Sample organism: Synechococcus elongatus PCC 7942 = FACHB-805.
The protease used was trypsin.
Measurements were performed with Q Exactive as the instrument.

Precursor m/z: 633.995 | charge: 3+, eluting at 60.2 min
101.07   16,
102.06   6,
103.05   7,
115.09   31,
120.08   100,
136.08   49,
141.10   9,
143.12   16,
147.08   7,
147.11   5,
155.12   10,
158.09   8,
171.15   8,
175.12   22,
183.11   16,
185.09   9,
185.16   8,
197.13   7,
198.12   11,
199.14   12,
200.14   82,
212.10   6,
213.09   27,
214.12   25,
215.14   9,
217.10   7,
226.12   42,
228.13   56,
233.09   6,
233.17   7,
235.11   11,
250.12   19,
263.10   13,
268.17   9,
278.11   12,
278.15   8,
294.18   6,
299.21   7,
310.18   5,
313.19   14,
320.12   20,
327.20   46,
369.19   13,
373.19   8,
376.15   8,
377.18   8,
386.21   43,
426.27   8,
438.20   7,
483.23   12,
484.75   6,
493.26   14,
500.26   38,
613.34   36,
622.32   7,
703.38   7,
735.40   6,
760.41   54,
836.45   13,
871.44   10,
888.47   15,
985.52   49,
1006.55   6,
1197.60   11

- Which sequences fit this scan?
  {"NLVVNYPDPQFLNPNR": 0.99}

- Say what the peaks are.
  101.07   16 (imm Q),
102.06   6 (?),
103.05   7 (?),
115.09   31 (?),
120.08   100 (imm F),
136.08   49 (imm Y),
141.10   9 (?),
143.12   16 (?),
147.08   7 (?),
147.11   5 (?),
155.12   10 (?),
158.09   8 (y1-NH3),
171.15   8 (int(VV-CO)),
175.12   22 (y1),
183.11   16 (?),
185.09   9 (int(PD-CO)),
185.16   8 (?),
197.13   7 (?),
198.12   11 (int(PQ-CO)),
199.14   12 (int(VV)),
200.14   82 (a2),
212.10   6 (int(NP)),
213.09   27 (int(PD)),
214.12   25 (int(VN)),
215.14   9 (?),
217.10   7 (?),
226.12   42 (int(PQ)),
228.13   56 (b2),
233.09   6 (?),
233.17   7 (?),
235.11   11 (?),
250.12   19 (int(NY-CO)),
263.10   13 (?),
268.17   9 (?),
278.11   12 (int(NY)),
278.15   8 (?),
294.18   6 (?),
299.21   7 (a3),
310.18   5 (b3-NH3),
313.19   14 (int(VVN)),
320.12   20 (?),
327.20   46 (b3),
369.19   13 (y3-NH3),
373.19   8 (int(PQF)),
376.15   8 (int(YPD)),
377.18   8 (int(VNY)),
386.21   43 (y3),
426.27   8 (b4),
438.20   7 (int(PDPQ)),
483.23   12 (y4-NH3),
484.75   6 (y8-NH3(2+)),
493.26   14 (y8(2+)),
500.26   38 (y4),
613.34   36 (y5),
622.32   7 (?),
703.38   7 (b6),
735.40   6 (?),
760.41   54 (y6),
836.45   13 (?),
871.44   10 (y7-NH3),
888.47   15 (y7),
985.52   49 (y8),
1006.55   6 (?),
1197.60   11 (y10)

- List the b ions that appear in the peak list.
  b2, b3, b4 and b6.

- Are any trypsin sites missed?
  None present.